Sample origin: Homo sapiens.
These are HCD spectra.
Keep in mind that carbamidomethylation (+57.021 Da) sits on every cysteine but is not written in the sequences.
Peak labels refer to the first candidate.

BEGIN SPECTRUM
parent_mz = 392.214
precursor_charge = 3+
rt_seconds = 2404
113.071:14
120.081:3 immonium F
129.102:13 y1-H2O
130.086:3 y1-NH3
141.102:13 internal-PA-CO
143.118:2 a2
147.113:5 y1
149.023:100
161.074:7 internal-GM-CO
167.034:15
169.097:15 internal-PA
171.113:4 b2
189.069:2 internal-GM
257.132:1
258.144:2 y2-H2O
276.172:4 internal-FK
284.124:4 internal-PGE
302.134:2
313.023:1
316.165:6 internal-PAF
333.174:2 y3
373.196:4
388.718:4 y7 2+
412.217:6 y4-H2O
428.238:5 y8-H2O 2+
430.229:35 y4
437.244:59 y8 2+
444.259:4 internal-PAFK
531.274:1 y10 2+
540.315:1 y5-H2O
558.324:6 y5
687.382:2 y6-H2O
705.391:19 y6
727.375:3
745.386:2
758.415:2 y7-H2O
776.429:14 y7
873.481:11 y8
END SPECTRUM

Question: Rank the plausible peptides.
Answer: LGMPAFKPGEK 99%

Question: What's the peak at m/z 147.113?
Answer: Assignment for m/z 147.113: y1, i.e. the last residue (K), charge 1+.

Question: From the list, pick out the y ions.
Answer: y1, y3, y4, y5, y6, y7, y8 and y10.

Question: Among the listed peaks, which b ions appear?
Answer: b2.